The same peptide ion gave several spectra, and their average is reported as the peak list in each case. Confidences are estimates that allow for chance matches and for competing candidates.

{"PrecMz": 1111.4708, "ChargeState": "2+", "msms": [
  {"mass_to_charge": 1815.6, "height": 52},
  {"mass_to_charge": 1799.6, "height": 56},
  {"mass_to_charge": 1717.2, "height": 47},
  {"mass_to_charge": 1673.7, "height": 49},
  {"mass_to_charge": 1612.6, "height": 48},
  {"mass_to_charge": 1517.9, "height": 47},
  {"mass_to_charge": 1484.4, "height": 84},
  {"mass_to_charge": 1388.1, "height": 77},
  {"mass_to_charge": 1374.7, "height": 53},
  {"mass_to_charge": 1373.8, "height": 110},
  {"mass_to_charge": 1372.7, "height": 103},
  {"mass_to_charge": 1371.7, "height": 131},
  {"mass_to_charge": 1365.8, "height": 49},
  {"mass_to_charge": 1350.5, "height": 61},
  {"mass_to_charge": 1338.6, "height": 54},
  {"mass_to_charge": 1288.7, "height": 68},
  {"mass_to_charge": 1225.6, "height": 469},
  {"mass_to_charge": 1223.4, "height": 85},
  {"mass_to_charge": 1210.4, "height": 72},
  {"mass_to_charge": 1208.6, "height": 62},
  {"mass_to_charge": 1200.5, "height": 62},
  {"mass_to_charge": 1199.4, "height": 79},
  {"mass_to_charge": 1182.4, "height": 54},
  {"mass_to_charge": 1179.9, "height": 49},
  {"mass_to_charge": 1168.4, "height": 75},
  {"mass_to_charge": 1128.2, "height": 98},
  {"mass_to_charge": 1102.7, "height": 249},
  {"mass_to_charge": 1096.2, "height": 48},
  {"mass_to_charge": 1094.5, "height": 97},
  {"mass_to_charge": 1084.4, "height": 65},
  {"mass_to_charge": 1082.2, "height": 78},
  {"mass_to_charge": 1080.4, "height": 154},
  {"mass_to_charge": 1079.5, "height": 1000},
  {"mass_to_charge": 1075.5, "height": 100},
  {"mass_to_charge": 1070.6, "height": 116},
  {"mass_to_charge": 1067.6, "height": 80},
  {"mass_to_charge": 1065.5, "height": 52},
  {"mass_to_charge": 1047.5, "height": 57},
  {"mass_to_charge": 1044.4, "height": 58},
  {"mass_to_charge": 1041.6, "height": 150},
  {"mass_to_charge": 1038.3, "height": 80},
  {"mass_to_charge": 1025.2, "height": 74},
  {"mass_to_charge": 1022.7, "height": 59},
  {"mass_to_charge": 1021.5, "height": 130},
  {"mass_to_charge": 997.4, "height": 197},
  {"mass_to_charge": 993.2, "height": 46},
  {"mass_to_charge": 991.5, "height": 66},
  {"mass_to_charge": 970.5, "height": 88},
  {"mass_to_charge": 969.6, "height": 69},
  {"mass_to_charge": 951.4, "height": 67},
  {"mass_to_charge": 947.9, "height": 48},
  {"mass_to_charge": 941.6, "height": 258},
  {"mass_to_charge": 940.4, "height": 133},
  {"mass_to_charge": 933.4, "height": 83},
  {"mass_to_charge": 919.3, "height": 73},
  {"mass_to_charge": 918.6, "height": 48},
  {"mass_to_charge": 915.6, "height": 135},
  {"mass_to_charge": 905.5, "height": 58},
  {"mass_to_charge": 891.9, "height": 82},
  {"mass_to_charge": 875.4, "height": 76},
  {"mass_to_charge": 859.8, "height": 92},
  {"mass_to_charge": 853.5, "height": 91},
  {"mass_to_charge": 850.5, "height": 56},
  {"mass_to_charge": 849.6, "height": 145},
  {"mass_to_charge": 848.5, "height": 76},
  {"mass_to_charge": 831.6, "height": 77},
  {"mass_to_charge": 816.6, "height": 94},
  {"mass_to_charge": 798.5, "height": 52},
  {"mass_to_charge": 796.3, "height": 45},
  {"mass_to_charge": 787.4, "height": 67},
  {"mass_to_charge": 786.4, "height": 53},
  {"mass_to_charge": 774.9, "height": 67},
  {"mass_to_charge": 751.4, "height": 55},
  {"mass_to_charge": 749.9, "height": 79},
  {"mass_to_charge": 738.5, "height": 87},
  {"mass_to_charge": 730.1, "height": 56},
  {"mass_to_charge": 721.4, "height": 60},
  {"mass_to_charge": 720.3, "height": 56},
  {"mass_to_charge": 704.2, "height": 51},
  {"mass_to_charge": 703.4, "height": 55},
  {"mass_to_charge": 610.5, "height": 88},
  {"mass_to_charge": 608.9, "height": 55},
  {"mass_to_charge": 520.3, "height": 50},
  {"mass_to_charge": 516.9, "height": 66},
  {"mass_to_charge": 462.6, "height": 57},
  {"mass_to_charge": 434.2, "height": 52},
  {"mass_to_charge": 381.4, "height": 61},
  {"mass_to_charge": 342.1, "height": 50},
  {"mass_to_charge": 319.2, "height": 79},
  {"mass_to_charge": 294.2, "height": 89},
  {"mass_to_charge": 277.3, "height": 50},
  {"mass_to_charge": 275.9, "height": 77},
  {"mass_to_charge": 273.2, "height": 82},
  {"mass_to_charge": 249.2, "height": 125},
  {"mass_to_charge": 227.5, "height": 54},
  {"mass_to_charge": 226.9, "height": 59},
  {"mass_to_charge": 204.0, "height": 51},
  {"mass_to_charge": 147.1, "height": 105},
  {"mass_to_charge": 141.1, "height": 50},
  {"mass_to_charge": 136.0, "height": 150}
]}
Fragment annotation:
147.1	y1+
294.2	y2+
381.4	y3+
610.5	y5+
738.5	y6+
853.5	y7+
940.4	y8+
1041.6	y9+
1225.6	y11+
774.9	y14++
848.5	y15++
891.9	y16++
997.4	b8+
1094.5	b9+
1612.6	b14+
720.3	y6-H2O+
721.4	y6-NH3+
1208.6	y11-NH3+
249.2	a2+
703.4	a6+
969.6	a8+
1102.7	prec-H2O++
First choice: YLYSM(ox)GEHPSTSDQDNSFK
Reliability: confident
Modified residues: oxidation on M5; Monoisotopic mass: 2220.9270 Da; Bond coverage: 13 of 18; Protein match: Outer membrane protein assembly factor BamA (bamA, P0A940); Location: 548-566

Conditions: Species of origin: Escherichia coli. Fragmentation = HCD. Fragment masses are of low resolution, good to about 0.5 m/z.